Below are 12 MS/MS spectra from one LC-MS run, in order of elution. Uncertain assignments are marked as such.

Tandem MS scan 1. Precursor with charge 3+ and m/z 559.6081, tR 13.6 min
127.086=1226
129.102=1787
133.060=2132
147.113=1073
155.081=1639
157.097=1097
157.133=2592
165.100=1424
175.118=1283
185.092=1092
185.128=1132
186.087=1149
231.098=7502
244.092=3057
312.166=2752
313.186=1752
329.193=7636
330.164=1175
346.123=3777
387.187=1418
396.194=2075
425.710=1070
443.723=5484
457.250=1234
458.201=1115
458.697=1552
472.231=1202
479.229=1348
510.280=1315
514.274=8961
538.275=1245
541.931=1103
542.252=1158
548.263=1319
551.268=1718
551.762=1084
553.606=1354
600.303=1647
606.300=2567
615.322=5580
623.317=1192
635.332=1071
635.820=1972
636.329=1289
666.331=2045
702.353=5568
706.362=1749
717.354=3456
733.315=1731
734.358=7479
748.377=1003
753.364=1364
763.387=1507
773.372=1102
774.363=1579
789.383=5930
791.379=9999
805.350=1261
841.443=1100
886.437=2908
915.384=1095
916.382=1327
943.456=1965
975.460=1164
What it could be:
#1 FRTGSGQGPSSTGQPGR (prob. 0.99)
Modified residues: none
Share of listed intensity explained: 59%
Precursor neutral mass: 1675.802 Da
Annotation: int(GP-CO) at 127.09, int(GP) at 155.08, int(PS-CO) at 157.10, y3^2+ at 165.10, y1 at 175.12, int(PS) at 185.09, int(GQ) at 186.09, y3-NH3 at 312.17, y3 at 329.19, b8-H2O^2+ at 387.19, b8^2+ at 396.19, y9^2+ at 443.72, y4 at 457.25, y10^2+ at 472.23, b10-H2O^2+ at 479.23, y5 at 514.27, precursor-H2O^3+ at 553.61, b6 at 606.30, y6 at 615.32, y7 at 702.35, a7 at 706.36, b7 at 734.36, a8 at 763.39, b8-H2O at 773.37, y8 at 789.38, b8 at 791.38, y9 at 886.44, y10 at 943.46, b10 at 975.46

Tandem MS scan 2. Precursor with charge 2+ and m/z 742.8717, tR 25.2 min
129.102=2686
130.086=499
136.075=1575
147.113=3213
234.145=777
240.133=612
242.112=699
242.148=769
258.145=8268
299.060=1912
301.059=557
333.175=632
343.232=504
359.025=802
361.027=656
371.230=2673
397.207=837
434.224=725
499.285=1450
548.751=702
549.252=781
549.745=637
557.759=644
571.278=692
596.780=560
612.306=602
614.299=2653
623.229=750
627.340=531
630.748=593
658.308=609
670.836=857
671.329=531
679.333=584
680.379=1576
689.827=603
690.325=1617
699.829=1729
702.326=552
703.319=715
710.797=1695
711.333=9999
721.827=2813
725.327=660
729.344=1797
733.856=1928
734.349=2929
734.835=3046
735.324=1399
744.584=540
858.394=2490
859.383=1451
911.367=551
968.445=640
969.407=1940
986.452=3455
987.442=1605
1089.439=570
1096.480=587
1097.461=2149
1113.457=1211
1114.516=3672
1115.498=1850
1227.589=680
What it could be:
#1 SGLLQQEASHTGEK (prob. 0.99)
Modified residues: none
Share of listed intensity explained: 59%
Precursor neutral mass: 1483.729 Da
Annotation: y1-H2O at 129.10, y1-NH3 at 130.09, y1 at 147.11, b3-H2O at 240.13, int(LQ) at 242.15, b3 at 258.15, y3 at 333.18, a4 at 343.23, b4 at 371.23, y4 at 434.22, b5 at 499.29, y10-H2O^2+ at 548.75, y10-NH3^2+ at 549.25, y10^2+ at 557.76, y5 at 571.28, b12-NH3^2+ at 596.78, y11^2+ at 614.30, b6 at 627.34, y6 at 658.31, y12^2+ at 670.84, y7-H2O at 711.33, y7 at 729.34, precursor-H2O^2+ at 733.86, precursor-NH3^2+ at 734.35, y8 at 858.39, y9-H2O at 968.45, y9 at 986.45, y10-H2O at 1096.48, y10 at 1114.52, y11 at 1227.59

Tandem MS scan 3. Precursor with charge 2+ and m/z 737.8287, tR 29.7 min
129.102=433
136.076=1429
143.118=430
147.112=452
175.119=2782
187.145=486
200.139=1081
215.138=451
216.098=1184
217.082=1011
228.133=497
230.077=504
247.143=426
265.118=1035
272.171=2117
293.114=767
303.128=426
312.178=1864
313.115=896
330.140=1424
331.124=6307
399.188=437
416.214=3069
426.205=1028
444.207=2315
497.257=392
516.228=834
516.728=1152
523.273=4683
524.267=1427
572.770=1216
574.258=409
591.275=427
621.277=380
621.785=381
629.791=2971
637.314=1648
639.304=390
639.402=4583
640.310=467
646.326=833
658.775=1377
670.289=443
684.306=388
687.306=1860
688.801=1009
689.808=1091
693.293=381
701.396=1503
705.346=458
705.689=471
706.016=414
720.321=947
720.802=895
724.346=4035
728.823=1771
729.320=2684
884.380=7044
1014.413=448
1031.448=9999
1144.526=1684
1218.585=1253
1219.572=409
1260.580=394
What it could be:
#1 TN(deam)NIFC(cam)SNPNHR (prob. 0.95)
Modified residues: deamidation on N2 and carbamidomethylation on C6
Share of listed intensity explained: 65%
Precursor neutral mass: 1473.643 Da
Annotation: y1 at 175.12, int(NI-CO) at 200.14, b2 at 217.08, int(NI) at 228.13, int(N(deam)N) at 230.08, a3 at 303.13, y2 at 312.18, b3-H2O at 313.12, b3 at 331.12, a4 at 416.21, b4 at 444.21, y8^2+ at 516.23, y4 at 523.27, y9^2+ at 572.77, b5 at 591.28, y10-NH3^2+ at 621.28, y10^2+ at 629.79, y5 at 637.31, y11^2+ at 687.31, y6 at 724.35, precursor-H2O^2+ at 728.82, precursor-NH3^2+ at 729.32, y7 at 884.38, y8-NH3 at 1014.41, y8 at 1031.45, y9 at 1144.53

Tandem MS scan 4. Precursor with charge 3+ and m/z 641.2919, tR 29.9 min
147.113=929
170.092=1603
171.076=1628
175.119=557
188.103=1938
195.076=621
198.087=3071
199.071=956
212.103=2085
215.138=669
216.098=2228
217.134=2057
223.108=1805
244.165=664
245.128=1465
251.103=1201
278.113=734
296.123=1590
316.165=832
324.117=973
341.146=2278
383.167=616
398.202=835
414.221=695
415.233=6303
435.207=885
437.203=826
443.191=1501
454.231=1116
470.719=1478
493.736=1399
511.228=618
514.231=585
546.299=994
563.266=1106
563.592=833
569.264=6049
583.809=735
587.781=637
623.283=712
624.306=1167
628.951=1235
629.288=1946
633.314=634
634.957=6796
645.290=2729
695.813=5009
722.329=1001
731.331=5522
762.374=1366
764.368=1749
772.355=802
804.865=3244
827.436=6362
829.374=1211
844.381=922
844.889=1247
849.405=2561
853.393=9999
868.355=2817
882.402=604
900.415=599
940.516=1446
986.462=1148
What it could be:
#1 QSPFATSSEHSSENGSLR with an M+1 precursor (prob. 0.80)
#2 Q(deam)SPFATSSEHSSENGSLR (prob. 0.05)
Precursor neutral mass: 1920.854 Da (M+1 peak)
Annotation for the first candidate: y1 at 175.12, a2 at 188.10, b2-H2O at 198.09, b2-NH3 at 199.07, b2 at 216.10, int(PF-CO) at 217.13, int(PF) at 245.13, b3-NH3 at 296.12, int(PFA) at 316.17, y4-NH3 at 415.23, b4-NH3 at 443.19, y9^2+ at 493.74, b5-NH3 at 514.23, y5 at 546.30, y16^3+ at 569.26, precursor-H2O^3+ at 634.96, y12^2+ at 645.29, y13^2+ at 695.81, y14-H2O^2+ at 722.33, y14^2+ at 731.33, y7 at 762.37, y15^2+ at 804.87, y16-H2O^2+ at 844.38, y16-H2O^2+ iso1 at 844.89, y8 at 849.41, y16^2+ at 853.39, y9 at 986.46

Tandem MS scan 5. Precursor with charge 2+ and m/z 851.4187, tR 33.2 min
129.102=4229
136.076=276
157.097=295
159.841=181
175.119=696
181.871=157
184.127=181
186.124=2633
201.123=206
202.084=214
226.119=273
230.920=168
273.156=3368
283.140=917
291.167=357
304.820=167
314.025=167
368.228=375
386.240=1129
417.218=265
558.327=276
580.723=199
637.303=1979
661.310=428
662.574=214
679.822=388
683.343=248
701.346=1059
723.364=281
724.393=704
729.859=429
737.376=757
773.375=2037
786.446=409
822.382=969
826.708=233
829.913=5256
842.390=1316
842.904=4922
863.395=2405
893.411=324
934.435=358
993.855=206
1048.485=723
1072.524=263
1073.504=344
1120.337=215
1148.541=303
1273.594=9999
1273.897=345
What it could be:
#1 (carb)-LSGKPQNAPEGYQNR (prob. 0.99)
Modified residues: carbamylation on the N-terminus
Share of listed intensity explained: 68%
Precursor neutral mass: 1700.823 Da
Annotation: a1 at 129.10, imm(Y) at 136.08, b1 at 157.10, y1 at 175.12, int(GK) at 186.12, b2-H2O at 226.12, a3 at 273.16, b3-H2O at 283.14, y3 at 417.22, y5 at 637.30, y12^2+ at 701.35, y13^2+ at 729.86, y14^2+ at 773.38, precursor-NH3^2+ at 842.90, y7 at 863.40, y8 at 934.44, y9 at 1048.49, y11 at 1273.59

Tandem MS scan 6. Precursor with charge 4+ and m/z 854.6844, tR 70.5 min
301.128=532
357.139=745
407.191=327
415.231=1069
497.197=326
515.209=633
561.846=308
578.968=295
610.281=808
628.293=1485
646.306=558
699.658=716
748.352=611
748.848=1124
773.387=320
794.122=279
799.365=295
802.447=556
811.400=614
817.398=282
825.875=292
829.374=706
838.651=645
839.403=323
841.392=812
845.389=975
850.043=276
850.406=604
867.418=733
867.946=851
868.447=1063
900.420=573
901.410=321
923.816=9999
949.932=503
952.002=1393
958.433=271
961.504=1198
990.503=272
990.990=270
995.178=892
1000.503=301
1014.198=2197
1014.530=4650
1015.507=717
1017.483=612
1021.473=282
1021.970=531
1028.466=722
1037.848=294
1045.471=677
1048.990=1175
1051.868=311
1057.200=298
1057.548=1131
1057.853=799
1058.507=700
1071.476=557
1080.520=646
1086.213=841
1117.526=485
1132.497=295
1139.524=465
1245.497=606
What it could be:
#1 ASSEGTIPQVQREEPAPEEEEPLLLQRPER with an M+1 precursor (prob. 0.90)
Modified residues: none
Share of listed intensity explained: 55%
Precursor neutral mass: 3414.708 Da (M+1 peak)
Annotation: b4-H2O at 357.14, b6-H2O at 515.21, y14^3+ at 578.97, b7-H2O at 628.29, b7 at 646.31, b14-NH3^2+ at 748.35, b14-NH3^2+ iso1 at 748.85, y14^2+ at 867.95, y14^2+ iso1 at 868.45, y23^3+ at 923.82, y16^2+ at 952.00, y24^3+ at 961.50, y25^3+ at 995.18, y26^3+ at 1014.20, y26^3+ iso1 at 1014.53, b28^3+ at 1037.85, y27^3+ at 1057.20, b11-H2O at 1080.52, y28^3+ at 1086.21

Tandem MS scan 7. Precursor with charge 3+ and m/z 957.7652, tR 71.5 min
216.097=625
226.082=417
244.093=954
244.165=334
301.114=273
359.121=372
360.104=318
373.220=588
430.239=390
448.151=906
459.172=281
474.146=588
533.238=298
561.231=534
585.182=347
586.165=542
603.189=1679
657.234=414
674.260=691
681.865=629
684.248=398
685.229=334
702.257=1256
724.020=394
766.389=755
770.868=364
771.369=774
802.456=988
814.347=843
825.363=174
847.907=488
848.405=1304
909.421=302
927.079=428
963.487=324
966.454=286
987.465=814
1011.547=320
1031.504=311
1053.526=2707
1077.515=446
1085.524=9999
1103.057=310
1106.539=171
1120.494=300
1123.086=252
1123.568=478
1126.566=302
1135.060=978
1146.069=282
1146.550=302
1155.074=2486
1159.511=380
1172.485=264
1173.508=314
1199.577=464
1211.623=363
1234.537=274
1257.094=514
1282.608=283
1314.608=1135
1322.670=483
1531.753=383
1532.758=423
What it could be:
#1 NEDDEVPVGVEM(ox)AENTDNPLRC(cam)PVR (prob. 0.90)
Modified residues: oxidation on M12 and carbamidomethylation on C22
Share of listed intensity explained: 60%
Precursor neutral mass: 2870.274 Da
Annotation: a2 at 216.10, b2-H2O at 226.08, b2 at 244.09, b3 at 359.12, int(EDD) at 360.10, int(DDEV) at 459.17, b4 at 474.15, b5-H2O at 585.18, b5-NH3 at 586.17, b5 at 603.19, a6 at 674.26, b6-H2O at 684.25, b6-NH3 at 685.23, b6 at 702.26, y13^2+ at 771.37, y15^2+ at 909.42, y17^2+ at 987.47, y8 at 1011.55, y19-CH4SO^2+ at 1053.53, y19^2+ at 1085.52, y20-CH4SO^2+ at 1103.06, y9 at 1126.57, y20^2+ at 1135.06, y21^2+ at 1199.58, y22^2+ at 1257.09, y23-CH4SO^2+ at 1282.61, y23^2+ at 1314.61

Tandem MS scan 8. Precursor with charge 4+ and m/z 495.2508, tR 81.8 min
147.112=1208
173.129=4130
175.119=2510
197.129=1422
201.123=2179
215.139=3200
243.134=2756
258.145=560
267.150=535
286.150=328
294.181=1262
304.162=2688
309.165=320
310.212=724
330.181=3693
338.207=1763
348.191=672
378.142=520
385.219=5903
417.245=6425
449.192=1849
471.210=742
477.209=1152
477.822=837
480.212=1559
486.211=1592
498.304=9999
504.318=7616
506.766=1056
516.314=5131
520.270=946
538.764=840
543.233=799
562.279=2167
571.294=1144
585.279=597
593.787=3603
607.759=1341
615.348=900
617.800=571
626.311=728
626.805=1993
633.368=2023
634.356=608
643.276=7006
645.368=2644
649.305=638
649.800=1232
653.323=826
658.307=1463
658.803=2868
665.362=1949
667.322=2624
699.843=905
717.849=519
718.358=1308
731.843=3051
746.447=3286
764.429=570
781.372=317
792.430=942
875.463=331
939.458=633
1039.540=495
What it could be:
#1 RLDLFQEHM(ox)FEVLER (prob. 0.99)
Modified residues: oxidation on M9
Share of listed intensity explained: 47%
Precursor neutral mass: 1976.974 Da
Annotation: y1 at 175.12, int(LE-CO) at 215.14, int(LE) at 243.13, y2-H2O at 286.15, y2 at 304.16, b3 at 385.22, y3 at 417.25, b4 at 498.30, y8-CH4SO^2+ at 506.77, y4 at 516.31, b8^2+ at 520.27, y8^2+ at 538.76, b9-NH3^2+ at 585.28, b9^2+ at 593.79, b5 at 645.37, b10-NH3^2+ at 658.80, b10^2+ at 667.32, b11^2+ at 731.84, b12^2+ at 781.37, y6 at 792.43, y7-CH4SO at 875.46, y7 at 939.46, b8 at 1039.54

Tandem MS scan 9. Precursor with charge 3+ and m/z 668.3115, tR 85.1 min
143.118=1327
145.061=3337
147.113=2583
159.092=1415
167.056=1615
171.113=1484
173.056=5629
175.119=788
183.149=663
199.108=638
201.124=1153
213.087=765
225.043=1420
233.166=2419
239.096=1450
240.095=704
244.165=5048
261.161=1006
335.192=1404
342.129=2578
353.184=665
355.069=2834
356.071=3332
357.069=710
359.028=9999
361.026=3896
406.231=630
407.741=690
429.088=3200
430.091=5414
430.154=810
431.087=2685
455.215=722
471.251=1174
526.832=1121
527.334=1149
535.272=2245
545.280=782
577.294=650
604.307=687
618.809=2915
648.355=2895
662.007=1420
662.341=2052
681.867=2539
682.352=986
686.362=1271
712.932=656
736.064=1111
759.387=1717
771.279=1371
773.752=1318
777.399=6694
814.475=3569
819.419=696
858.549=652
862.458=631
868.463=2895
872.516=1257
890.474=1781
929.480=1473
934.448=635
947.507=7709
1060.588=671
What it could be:
#1 (carb)-EEGQDPDEIGIELEATSK (prob. 0.99)
Modified residues: carbamylation on the N-terminus
Share of listed intensity explained: 32%
Precursor neutral mass: 2001.913 Da
Annotation: a1 at 145.06, y1 at 147.11, y3-H2O^2+ at 159.09, b1 at 173.06, y3 at 335.19, int(PDE) at 342.13, y4 at 406.23, int(EGQD) at 430.15, int(PDEI) at 455.22, y5 at 535.27, y6 at 648.36, y7-H2O at 759.39, y7 at 777.40, y9 at 947.51, y10 at 1060.59

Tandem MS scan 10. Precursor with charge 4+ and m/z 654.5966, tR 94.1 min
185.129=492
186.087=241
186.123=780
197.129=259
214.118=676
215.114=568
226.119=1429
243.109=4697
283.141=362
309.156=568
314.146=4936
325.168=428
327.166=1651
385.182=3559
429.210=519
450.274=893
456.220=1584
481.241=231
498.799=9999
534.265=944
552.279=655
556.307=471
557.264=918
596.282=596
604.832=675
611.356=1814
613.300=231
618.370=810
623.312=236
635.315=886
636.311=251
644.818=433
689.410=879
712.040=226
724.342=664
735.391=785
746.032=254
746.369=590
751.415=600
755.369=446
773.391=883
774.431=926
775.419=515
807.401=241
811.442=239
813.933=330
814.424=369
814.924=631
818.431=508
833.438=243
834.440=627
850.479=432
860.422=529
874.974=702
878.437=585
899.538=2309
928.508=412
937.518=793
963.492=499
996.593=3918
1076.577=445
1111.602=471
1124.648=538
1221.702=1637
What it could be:
#1 (carb)-GAAAAATGQPGTAPAGTPGAPPLAGMAIVK (prob. 0.90)
Modified residues: carbamylation on the N-terminus
Share of listed intensity explained: 72%
Precursor neutral mass: 2614.357 Da
Annotation: int(LA) at 185.13, int(GQ) at 186.09, int(AAA) at 214.12, a3 at 215.11, int(QP) at 226.12, b3 at 243.11, int(GQP) at 283.14, b4 at 314.15, int(PGTA) at 327.17, b5 at 385.18, y9^2+ at 450.27, b6 at 456.22, int(PAGTPG) at 481.24, y10^2+ at 498.80, b7 at 557.26, b8-H2O at 596.28, y13^2+ at 611.36, y6 at 618.37, y7 at 689.41, b9-H2O at 724.34, y17^2+ at 774.43, y9 at 899.54, y21-H2O^2+ at 928.51, y21^2+ at 937.52, y10 at 996.59, y12 at 1124.65, y13 at 1221.70

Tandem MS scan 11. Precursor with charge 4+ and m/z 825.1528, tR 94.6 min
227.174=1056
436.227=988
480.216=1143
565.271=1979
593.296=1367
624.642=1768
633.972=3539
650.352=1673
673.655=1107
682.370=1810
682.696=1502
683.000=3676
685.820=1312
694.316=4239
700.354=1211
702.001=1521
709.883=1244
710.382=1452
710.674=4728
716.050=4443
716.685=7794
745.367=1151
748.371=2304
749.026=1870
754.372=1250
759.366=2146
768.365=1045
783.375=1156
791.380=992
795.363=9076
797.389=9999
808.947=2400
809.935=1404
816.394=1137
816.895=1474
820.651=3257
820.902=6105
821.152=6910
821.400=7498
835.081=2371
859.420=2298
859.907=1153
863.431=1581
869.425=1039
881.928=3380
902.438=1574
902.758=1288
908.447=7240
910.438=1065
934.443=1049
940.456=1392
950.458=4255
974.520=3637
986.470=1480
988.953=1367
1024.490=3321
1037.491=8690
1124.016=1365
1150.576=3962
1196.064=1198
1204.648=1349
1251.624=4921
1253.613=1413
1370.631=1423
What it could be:
#1 DLNHLLQQESGNRGAEHFTIELTEENFR (prob. 0.90)
Modified residues: none
Share of listed intensity explained: 64%
Precursor neutral mass: 3296.582 Da
Annotation: int(LL) at 227.17, y3 at 436.23, b4 at 480.22, y4 at 565.27, b5 at 593.30, b17^3+ at 633.97, b18^3+ at 683.00, y5 at 694.32, b19^3+ at 716.69, b20^3+ at 754.37, y12-H2O^2+ at 759.37, y6 at 795.36, b21^3+ at 797.39, precursor-H2O^4+ at 820.65, precursor-NH3^4+ at 820.90, precursor-NH3^4+ iso1 at 821.15, precursor-NH3^4+ iso2 at 821.40, b22^3+ at 835.08, y14-H2O^2+ at 859.42, y14-NH3^2+ at 859.91, b16^2+ at 881.93, y23^3+ at 902.44, y7 at 908.45, b17^2+ at 950.46, y8 at 1037.49, y9 at 1150.58, y10 at 1251.62

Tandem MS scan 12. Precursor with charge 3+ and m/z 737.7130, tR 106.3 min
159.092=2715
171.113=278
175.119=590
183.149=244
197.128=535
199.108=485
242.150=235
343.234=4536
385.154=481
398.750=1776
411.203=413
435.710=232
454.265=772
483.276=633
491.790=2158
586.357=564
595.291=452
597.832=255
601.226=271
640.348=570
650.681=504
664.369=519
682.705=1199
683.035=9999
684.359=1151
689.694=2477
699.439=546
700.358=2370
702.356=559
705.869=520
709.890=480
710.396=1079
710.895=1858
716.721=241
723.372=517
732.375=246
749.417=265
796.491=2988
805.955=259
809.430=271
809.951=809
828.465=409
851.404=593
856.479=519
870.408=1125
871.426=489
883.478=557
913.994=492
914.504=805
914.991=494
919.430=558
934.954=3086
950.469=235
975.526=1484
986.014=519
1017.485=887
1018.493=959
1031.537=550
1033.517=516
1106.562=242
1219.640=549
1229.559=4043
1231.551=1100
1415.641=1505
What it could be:
#1 (pyro)-QLC(cam)DTLRFPDWPIKDPVK (prob. 0.99)
Modified residues: cyclisation to pyroglutamate on the N-terminus and carbamidomethylation on C3
Share of listed intensity explained: 46%
Precursor neutral mass: 2210.117 Da
Annotation: imm(W) at 159.09, a2 at 197.13, y3 at 343.23, b3 at 385.15, y7^2+ at 398.75, b7^2+ at 435.71, int(PIKD) at 454.27, y8-NH3^2+ at 483.28, y8^2+ at 491.79, y5 at 586.36, y10^2+ at 597.83, b5 at 601.23, y6 at 699.44, y12^2+ at 749.42, y7 at 796.49, y13^2+ at 805.96, y14^2+ at 856.48, b7 at 870.41, y15^2+ at 913.99, b15^2+ at 934.95, b8 at 1017.49, b8 iso1 at 1018.49, b10 at 1229.56, b11 at 1415.64

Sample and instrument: Material from Homo sapiens was analysed. Digestion was done with trypsin. Precursors were fragmented using HCD.